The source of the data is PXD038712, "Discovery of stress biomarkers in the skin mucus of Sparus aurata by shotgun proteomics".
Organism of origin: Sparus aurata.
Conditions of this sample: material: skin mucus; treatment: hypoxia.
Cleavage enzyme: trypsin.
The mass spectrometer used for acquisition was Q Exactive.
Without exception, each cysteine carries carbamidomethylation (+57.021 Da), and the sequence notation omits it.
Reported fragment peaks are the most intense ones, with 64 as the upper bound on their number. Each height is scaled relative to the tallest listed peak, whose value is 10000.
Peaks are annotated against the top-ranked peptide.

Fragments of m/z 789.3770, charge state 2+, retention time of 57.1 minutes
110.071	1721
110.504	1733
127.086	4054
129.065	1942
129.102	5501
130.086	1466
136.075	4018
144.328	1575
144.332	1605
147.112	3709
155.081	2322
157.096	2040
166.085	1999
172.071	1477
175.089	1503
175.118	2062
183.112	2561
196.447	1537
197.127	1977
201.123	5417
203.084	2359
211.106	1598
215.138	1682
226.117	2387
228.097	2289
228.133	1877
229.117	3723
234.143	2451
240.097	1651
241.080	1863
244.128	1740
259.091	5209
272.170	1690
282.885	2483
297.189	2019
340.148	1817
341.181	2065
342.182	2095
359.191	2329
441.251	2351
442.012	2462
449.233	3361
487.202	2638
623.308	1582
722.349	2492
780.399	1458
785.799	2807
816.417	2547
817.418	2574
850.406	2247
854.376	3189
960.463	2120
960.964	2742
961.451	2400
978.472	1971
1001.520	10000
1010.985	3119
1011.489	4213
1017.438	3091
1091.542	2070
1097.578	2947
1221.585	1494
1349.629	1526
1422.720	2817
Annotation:
147.112 y1
234.143 y2
449.233 y4
722.349 y6
850.406 y7
978.472 y8
1091.542 y9
1349.629 y11
229.117 b2
487.202 b4
129.102 y1-H2O
130.086 y1-NH3
960.463 y8-H2O
211.106 b2-H2O
340.148 b3-H2O
201.123 a2
Interpretation: EVEELQQCLSQSK
P(correct): 0.99
Could also be: nothing close
Modified residues: only the fixed ones
Matched intensity: 27%
Bond coverage: 8 of 12
Organism: Sparus aurata
Observed mass: 1576.739 Da
Stretches of unproven order: E1-V2, C8-L9, S10-Q11